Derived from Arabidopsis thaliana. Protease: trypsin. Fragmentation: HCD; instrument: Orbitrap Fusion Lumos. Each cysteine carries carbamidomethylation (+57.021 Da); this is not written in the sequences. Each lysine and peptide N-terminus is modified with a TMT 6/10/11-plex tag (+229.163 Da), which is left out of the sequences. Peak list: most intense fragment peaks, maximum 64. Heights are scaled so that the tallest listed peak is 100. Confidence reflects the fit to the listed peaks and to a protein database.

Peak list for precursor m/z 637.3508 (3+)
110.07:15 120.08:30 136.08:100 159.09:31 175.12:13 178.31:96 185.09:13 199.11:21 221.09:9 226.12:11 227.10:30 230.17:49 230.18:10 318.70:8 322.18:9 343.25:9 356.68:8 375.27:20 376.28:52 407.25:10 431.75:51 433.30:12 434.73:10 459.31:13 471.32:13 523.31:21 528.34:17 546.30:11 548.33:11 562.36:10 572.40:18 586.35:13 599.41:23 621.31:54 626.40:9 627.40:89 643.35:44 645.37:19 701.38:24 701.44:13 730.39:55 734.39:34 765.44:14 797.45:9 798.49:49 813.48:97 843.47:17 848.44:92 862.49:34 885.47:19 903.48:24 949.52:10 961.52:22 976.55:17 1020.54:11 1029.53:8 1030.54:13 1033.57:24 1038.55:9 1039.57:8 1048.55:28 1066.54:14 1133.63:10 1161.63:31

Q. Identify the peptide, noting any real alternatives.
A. FEDLNLSPELM[Oxidation]K (99%)

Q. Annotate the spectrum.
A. 120.08 -> immonium F | 230.17 -> cleaved tag | 318.70 -> y3^2 | 376.28 -> y1 | 431.75 -> y5^2 | 459.31 -> y2-64 | 523.31 -> y2 | 572.40 -> y3-64 | 621.31 -> b3 | 645.37 -> y9^2 | 701.44 -> y4-64 | 734.39 -> b4 | 765.44 -> y4 | 798.49 -> y5-64 | 848.44 -> b5 | 862.49 -> y5 | 949.52 -> y6 | 961.52 -> b6 | 1030.54 -> b7-18 | 1048.55 -> b7
Apparently also in the isolation window: GWLDTTYLSPSGNLR [z=3] - 175.12 -> y1 | 546.30 -> y5 | 586.35 -> b3 | 643.35 -> y6 | 701.38 -> b4 | 730.39 -> y7 | 843.47 -> y8 | 903.48 -> b6 | 1066.54 -> b7